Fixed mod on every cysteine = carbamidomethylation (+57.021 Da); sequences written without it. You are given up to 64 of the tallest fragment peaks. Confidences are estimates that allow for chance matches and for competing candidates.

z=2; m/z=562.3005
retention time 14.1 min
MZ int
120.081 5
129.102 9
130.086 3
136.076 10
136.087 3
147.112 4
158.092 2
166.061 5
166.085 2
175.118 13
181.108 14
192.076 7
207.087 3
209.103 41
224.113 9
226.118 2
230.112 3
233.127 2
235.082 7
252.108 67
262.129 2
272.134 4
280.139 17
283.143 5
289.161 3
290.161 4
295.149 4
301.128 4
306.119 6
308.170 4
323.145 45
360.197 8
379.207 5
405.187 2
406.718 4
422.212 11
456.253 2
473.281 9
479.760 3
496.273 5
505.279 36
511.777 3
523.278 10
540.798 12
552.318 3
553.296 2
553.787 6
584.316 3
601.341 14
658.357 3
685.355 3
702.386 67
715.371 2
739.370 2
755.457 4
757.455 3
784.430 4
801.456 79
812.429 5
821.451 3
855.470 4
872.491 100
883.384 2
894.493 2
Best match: [+43.0058]-AHAVTQLANR [near certain, 99%]
Modified residues: carbamylation on the N-terminus; Formula: C46H78N18O15; Monoisotopic mass: 1122.5894 Da; From protein: T-complex protein 1 subunit beta (CCT2, P78371); Residues: 418-427; Species: Homo sapiens; Precursor neutral mass: 1122.586 Da; Order taken from the database: none
Assignments: y1 at 175.118, y2 at 289.161, y3 at 360.197, y4 at 473.281, y5 at 601.341, y6 at 702.386, y7 at 801.456, y8 at 872.491, y9^2 at 505.279, b2 at 252.108, b3 at 323.145, b4 at 422.212, y1-NH3 at 158.092, y2-NH3 at 272.134, y4-NH3 at 456.253, y5-NH3 at 584.316, y6-NH3 at 685.355, y7-NH3 at 784.430, y8-NH3 at 855.470, y9-H2O^2 at 496.273, a2 at 224.113, a3 at 295.149, precursor-H2O^2 at 553.296, precursor-NH3^2 at 553.787, internal HA-CO at 181.108, internal HA at 209.103, internal TQ at 230.112, internal HAV at 308.170

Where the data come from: The sample is from Homo sapiens. Sample conditions: run type: fraction series; strain: HEK293; material: cells; dose: 1 mg peptide; fraction: 06. Acquired with HCD fragmentation.